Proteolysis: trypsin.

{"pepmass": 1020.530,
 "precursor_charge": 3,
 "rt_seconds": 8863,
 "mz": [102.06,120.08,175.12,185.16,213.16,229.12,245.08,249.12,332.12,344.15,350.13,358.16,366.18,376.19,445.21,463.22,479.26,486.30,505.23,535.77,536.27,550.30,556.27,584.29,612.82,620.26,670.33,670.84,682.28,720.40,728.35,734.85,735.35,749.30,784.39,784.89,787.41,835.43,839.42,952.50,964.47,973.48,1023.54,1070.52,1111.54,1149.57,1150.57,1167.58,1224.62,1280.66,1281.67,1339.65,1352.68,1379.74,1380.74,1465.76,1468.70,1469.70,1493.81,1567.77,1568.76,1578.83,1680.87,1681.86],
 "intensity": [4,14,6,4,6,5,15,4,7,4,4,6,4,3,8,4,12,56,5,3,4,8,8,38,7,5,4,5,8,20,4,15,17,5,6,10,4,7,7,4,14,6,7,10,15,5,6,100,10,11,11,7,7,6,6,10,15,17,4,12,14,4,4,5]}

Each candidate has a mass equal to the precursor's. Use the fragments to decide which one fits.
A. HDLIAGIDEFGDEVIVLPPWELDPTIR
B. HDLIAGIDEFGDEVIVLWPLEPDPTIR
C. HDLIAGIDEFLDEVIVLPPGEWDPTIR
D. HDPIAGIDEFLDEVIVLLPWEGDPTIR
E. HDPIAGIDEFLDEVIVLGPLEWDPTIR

Answer: C
b and y ion matches: 10 for A, 10 for B, 27 for C, 5 for D and 3 for E.

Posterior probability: 0.99
Annotation: imm E (102.06), imm F (120.08), y1 (175.12), internal VI-CO (185.16), internal VI (213.16), internal DL (229.12), internal DE (245.08), internal DEV (344.15), internal IDE (358.16), b3 (366.18), internal FLD (376.19), b4 (479.26), y4 (486.30), internal IDEF (505.23), y9++ (535.77), y9++ isotope (536.27), b5 (550.30), b10++ (556.27), y10++ (584.29), b11++ (612.82), b12++ (670.33), b12++ isotope (670.84), internal PPGEWD (682.28), b7 (720.40), b13++ (734.85), b13++ isotope (735.35), b14++ (784.39), b14++ isotope (784.89), y6 (787.41), b8 (835.43), b9 (964.47), y8 (973.48), y9 (1070.52), b10 (1111.54), y10-H2O (1149.57), y10-H2O isotope (1150.57), y10 (1167.58), b11 (1224.62), y11 (1280.66), y11 isotope (1281.67), b12 (1339.65), y12 (1379.74), y12 isotope (1380.74), b13 (1468.70), b13 isotope (1469.70), b14 (1567.77), b14 isotope (1568.76), b15 (1680.87), b15 isotope (1681.86)
Probable co-eluting peptide: DFSLILDDVAITELSFSR (2+, m/z 1021.03): b3 (350.13), b4 (463.22), y8 (952.50), y13 (1465.76), y14 (1578.83)